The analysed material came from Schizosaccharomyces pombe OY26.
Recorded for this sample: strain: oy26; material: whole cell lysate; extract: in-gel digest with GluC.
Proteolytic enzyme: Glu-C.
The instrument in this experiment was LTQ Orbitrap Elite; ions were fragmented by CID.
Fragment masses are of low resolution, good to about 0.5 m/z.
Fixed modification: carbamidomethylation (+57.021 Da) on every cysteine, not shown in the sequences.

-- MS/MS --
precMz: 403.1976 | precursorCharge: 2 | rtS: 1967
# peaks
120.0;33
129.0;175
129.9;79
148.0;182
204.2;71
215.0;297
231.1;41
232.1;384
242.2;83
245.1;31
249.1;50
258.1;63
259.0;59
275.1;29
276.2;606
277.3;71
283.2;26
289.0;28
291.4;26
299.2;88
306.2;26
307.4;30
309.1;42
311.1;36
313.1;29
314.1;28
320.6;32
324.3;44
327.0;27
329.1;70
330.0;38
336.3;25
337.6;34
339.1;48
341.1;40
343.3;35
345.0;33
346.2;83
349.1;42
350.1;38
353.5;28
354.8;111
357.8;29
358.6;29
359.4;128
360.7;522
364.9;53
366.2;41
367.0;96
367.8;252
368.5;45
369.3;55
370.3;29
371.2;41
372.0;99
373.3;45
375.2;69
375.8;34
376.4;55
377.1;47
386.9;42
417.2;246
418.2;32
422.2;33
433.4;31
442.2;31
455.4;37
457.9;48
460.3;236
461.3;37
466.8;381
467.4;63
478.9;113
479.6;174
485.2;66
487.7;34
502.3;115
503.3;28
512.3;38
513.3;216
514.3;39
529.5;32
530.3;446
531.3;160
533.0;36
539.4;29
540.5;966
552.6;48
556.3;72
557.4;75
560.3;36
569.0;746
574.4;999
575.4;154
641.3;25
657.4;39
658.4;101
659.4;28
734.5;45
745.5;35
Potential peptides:
1. ACNAIKE [99%]
Monoisotopic mass: 804.3800 Da
Error: +0.8 ppm
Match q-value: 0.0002
Protein: Negative regulator of ofd1 (nro1, Q9USJ7)
Protein's organism: Schizosaccharomyces pombe
Residues the ladder does not order: none
Ions assigned:
ion	m/z
y1	148.0
b2-NH3	215.0
b2	232.1
y2	276.2
b3-NH3	329.1
b3	346.2
y6++	367.8
b4	417.2
b4 isotope	418.2
y4	460.3
y4 isotope	461.3
a5	502.3
b5-H2O	512.3
b5-NH3	513.3
b5-NH3 isotope	514.3
b5	530.3
b5 isotope	531.3
y5-H2O	556.3
y5	574.4
y5 isotope	575.4
b6-NH3	641.3
b6	658.4
b6 isotope	659.4